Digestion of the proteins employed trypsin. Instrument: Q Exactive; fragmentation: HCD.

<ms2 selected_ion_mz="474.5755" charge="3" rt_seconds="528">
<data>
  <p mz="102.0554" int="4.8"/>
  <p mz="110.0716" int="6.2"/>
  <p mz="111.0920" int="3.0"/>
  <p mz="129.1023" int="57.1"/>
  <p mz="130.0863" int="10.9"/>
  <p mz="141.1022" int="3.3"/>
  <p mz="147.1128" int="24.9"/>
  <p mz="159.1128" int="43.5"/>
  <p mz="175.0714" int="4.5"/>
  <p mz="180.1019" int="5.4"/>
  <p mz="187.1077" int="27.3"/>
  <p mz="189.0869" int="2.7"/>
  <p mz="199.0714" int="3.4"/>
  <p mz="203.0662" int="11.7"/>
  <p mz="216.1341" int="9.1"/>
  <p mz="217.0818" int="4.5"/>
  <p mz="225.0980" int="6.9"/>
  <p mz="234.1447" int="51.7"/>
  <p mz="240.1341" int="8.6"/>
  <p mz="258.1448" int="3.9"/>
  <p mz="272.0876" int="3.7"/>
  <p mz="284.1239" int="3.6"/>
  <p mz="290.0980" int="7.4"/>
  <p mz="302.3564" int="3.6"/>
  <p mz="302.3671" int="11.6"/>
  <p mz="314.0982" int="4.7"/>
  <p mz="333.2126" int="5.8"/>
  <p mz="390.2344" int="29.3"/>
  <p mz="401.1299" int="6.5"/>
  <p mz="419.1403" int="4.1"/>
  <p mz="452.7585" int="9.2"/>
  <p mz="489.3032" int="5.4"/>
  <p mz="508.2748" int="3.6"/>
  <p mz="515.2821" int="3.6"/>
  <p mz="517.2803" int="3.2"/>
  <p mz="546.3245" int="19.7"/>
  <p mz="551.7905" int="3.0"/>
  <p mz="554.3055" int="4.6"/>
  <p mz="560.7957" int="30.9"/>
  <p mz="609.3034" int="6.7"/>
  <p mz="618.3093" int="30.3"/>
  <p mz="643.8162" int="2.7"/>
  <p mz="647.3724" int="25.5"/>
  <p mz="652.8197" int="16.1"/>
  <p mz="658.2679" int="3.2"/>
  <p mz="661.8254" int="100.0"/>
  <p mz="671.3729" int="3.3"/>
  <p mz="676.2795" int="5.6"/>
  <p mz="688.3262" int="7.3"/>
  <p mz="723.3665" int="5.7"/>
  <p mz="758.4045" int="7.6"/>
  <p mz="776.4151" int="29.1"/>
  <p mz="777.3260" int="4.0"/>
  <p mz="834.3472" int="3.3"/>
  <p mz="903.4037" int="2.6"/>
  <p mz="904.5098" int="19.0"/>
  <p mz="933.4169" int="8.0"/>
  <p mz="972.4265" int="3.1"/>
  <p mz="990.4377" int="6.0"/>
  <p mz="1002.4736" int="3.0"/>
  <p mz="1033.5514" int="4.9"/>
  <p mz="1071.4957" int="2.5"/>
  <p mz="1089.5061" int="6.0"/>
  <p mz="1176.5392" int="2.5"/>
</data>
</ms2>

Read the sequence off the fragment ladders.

Precursor: m/z 474.5755; charge: 3+; neutral mass: 1420.705 Da.

From a start of water plus a proton (19.018), the y ions read from the C-terminal end:
y1 147.1128: +128.0950 = K
y2 234.1447: +87.0319 = S
y3 333.2126: +99.0679 = V
y4 390.2344: +57.0218 = G
y5 489.3032: +99.0688 = V
y6 546.3245: +57.0213 = G
y7 647.3724: +101.0479 = T
y8 776.4151: +129.0427 = E
y9 904.5098: +128.0947 = K
y10 1033.5514: +129.0416 = E
From the last y ion up to MH+: 388.16 = residues left unassigned

Here is the b series, read from the N-terminus and starting from a proton (1.007):
b2 187.1077: +186.1004 = a gap, perhaps S + V
b? 933.4169: +746.3092 = residues left unassigned
b? 1089.5061: +156.0892 = a gap, perhaps R, or G + V
From the last b ion up to MH+ less water: 314.20 = residues left unassigned

The complement of y 1033.5514 lies 202.06 from b 187.1077: a gap, perhaps A + M, or D + S

Together the steps give [186.1004][202.06]EKETGVGVSK, with each open stretch written as its mass.

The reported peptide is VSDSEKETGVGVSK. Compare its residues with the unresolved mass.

VS weighs 186.100, for the gap of 186.1004.
DS weighs 202.059, for the gap of 202.06.
The peptide's calculated mass is 1420.705 Da.

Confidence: very high, 99%
Assigned peaks: {"147.1128": "y1", "234.1447": "y2", "333.2126": "y3", "390.2344": "y4", "489.3032": "y5", "546.3245": "y6", "647.3724": "y7", "776.4151": "y8", "904.5098": "y9", "452.7585": "y9²⁺", "1033.5514": "y10", "517.2803": "y10²⁺", "560.7957": "y11²⁺", "618.3093": "y12²⁺", "661.8254": "y13²⁺", "187.1077": "b2", "933.4169": "b9", "1089.5061": "b11", "129.1023": "y1-H2O", "130.0863": "y1-NH3", "216.1341": "y2-H2O", "758.4045": "y8-H2O", "508.2748": "y10-H2O²⁺", "551.7905": "y11-H2O²⁺", "609.3034": "y12-H2O²⁺", "652.8197": "y13-H2O²⁺", "284.1239": "b3-H2O", "1071.4957": "b11-H2O", "159.1128": "a2", "175.0714": "int SD-CO", "189.0869": "int SE-CO", "199.0714": "int SE-H2O", "203.0662": "int SD", "217.0818": "int SE", "240.1341": "int EK-H2O", "258.1448": "int EK", "272.0876": "int SDS-H2O", "290.0980": "int SDS", "419.1403": "int SDSE", "102.0554": "Imm-E"}